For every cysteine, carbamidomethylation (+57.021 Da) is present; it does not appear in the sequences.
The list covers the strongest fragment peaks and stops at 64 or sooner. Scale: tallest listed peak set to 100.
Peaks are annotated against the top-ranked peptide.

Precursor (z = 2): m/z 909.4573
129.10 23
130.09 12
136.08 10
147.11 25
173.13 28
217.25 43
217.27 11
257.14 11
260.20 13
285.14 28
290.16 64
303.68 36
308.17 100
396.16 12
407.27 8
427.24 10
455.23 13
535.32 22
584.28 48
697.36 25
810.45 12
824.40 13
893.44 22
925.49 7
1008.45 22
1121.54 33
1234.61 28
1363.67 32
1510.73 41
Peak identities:
- y1, 147.11
- y2, 260.20
- y3, 407.27
- y4, 535.32
- y7, 893.44
- y8, 1008.45
- y9, 1121.54
- y10, 1234.61
- y11, 1363.67
- y12, 1510.73
- y13++, 824.40
- b3, 308.17
- b4, 455.23
- b5, 584.28
- b6, 697.36
- b7, 810.45
- b8, 925.49
- y1-H2O, 129.10
- y1-NH3, 130.09
- b3-H2O, 290.16
- a4, 427.24
Plausible peptides:
  GIHFEILDENDQFLK (99%)
Error: +0.3 ppm | Matched intensity: 76% | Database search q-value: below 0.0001 | Protein match: Glutathione biosynthesis bifunctional protein GshAB (gshAB, Q8DW15)

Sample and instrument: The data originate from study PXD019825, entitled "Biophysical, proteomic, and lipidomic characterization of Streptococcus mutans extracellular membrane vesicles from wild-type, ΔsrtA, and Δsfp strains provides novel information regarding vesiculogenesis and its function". Taxon: Streptococcus mutans serotype C. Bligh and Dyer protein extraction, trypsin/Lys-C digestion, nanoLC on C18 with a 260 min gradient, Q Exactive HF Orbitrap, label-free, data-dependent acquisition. Sample details: material: cytoplasmic membrane; medium: Terleckyj defined medium; genotype: wild type. Cleaved with trypsin. The spectra were recorded on Q Exactive HF.